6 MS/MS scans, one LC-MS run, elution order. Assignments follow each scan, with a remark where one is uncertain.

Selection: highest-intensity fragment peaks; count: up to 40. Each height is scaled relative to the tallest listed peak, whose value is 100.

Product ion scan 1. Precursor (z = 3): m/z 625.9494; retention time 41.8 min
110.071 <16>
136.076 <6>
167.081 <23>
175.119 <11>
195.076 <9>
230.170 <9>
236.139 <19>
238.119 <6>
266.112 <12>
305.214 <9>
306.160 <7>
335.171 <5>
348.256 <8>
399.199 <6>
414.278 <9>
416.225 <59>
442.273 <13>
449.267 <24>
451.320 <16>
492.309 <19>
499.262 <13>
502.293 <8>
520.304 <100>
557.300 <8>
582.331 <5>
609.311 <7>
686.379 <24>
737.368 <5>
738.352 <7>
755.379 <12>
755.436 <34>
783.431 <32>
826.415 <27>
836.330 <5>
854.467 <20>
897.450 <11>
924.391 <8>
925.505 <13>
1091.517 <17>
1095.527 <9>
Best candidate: [TMTpro]-GSAPS[Phospho]PAAQQT[Phospho]PGSR
Match confidence: 99%
Explained peaks:
175.119: y1
416.225: y4
924.391: y8
449.267: b2
520.304: b3
399.199: y4-NH3
499.262: y5-H3PO4
755.379: y7-H3PO4
836.330: y7-NH3
826.415: y8-H3PO4
897.450: y9-H3PO4
502.293: b3-H2O
686.379: b5-H3PO4
783.431: b6-H3PO4
854.467: b7-H3PO4
925.505: b8-H3PO4
492.309: a3
305.214: cleaved tag

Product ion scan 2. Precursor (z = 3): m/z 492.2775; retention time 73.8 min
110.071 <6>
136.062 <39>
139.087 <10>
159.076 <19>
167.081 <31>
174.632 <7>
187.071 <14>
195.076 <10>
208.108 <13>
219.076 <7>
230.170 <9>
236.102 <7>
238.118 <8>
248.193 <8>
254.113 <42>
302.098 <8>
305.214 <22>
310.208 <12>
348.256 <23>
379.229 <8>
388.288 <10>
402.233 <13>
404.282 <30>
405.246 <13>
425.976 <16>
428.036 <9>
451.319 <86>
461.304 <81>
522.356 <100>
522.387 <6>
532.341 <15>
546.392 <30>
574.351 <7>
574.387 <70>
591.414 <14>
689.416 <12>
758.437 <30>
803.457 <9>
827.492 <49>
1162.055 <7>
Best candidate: [TMTpro]-VGLDS[Phospho]PAK[TMTpro]
Match confidence: 99%
Explained peaks:
451.319: y1
522.356: y2
310.208: y3(2+)
404.282: b1
461.304: b2
574.387: b3
689.416: b4
803.457: y5-H3PO4
402.233: y5-H3PO4(2+)
758.437: b5-H3PO4
546.392: a3
305.214: cleaved tag

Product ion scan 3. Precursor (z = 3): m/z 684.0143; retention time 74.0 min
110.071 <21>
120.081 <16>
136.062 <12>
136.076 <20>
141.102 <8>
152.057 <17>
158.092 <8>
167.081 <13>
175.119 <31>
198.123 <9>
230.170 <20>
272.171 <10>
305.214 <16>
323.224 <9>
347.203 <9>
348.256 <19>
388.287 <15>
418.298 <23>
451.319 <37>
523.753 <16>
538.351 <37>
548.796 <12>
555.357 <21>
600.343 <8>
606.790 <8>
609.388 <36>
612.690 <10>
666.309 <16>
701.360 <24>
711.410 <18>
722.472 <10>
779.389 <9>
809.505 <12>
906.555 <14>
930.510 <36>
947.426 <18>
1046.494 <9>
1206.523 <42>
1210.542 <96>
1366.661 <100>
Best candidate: [TMTpro]-LHSS[Phospho]PAS[Phospho]PSLASK[TMTpro]
Match confidence: 70%
Close rivals: [TMTpro]-LHS[Phospho]SPAS[Phospho]PSLASK[TMTpro], probability 25%
Explained peaks for the leading candidate:
451.319: y1
538.351: y2
609.388: y3
722.472: y4
809.505: y5
906.555: y6
418.298: b1
555.357: b2
711.410: b4-H3PO4
1046.494: b7-H3PO4
523.753: b7-H3PO4(2+)
110.071: imm. H
305.214: cleaved tag

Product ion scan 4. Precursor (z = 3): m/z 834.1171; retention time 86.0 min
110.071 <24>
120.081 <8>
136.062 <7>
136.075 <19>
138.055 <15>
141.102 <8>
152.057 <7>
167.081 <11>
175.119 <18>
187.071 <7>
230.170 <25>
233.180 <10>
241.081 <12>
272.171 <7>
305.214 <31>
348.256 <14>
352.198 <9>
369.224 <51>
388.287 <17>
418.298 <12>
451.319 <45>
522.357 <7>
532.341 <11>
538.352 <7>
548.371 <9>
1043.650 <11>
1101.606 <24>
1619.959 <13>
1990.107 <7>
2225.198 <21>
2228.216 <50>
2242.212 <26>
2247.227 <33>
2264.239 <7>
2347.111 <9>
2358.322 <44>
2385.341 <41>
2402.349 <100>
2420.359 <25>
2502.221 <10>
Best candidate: [TMTpro]-LNAT[Phospho]TSLEQDK[TMTpro]IEPPR
Match confidence: 40%
Close rivals: [TMTpro]-LNATT[Phospho]SLEQDK[TMTpro]IEPPR, probability 25%; [TMTpro]-LNATTS[Phospho]LEQDK[TMTpro]IEPPR, probability 20%
Explained peaks for the leading candidate:
175.119: y1
272.171: y2
369.224: y3
1043.650: y6
418.298: b1
532.341: b2
352.198: y3-NH3
305.214: cleaved tag

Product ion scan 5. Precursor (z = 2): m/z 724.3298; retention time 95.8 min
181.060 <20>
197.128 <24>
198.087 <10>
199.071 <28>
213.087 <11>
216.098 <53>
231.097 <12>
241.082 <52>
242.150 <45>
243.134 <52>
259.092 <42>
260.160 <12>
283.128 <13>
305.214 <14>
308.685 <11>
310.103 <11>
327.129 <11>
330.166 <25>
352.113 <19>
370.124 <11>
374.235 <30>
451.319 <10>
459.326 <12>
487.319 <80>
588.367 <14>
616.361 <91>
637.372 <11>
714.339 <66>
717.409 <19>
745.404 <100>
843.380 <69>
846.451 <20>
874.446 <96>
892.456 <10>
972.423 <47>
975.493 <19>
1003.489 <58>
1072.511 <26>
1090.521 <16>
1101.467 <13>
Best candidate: [TMTpro]-S[Phospho]LEEEESQL
Match confidence: 99%
Explained peaks:
260.160: y2
714.339: b3
843.380: b4
972.423: b5
1101.467: b6
242.150: y2-H2O
243.134: y2-NH3
330.166: y3-NH3
487.319: b2-H3PO4
616.361: b3-H3PO4
745.404: b4-H3PO4
874.446: b5-H3PO4
1003.489: b6-H3PO4
1090.521: b7-H3PO4
198.087: internal SQ-H2O
216.098: internal SQ
231.097: internal EE-CO
241.082: internal EE-H2O
259.092: internal EE
305.214: cleaved tag

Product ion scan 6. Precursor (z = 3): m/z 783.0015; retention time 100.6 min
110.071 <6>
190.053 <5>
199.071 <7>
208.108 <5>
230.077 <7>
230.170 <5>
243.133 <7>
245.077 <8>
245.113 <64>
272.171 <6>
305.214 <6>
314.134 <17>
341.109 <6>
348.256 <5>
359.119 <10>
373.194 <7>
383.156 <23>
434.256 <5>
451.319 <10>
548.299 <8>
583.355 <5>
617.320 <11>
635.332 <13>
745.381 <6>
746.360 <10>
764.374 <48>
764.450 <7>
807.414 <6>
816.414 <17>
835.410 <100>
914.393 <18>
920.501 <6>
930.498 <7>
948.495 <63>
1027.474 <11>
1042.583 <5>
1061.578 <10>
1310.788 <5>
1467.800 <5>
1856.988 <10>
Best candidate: [TMTpro]-QNS[Phospho]EALIENDELDC[Carbamidomethyl]SPE
Match confidence: 90%
Explained peaks:
245.113: y2
914.393: b5
1027.474: b6
314.134: y3-H2O
745.381: b4-H3PO4
816.414: b5-H3PO4
1042.583: b7-H3PO4
341.109: internal END-H2O
359.119: internal END
305.214: cleaved tag

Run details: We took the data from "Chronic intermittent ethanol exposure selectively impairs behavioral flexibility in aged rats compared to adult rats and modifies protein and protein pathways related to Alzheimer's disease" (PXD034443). Organism: Rattus norvegicus. Recorded for this sample: material: hippocampus; time: aged (70 weeks old at start); extract: phosphopeptide enrichment; tmt mix: ethanol gavage and water gavage rats; fraction: 11. Enzyme: trypsin. The instrument in this experiment was Q Exactive HF.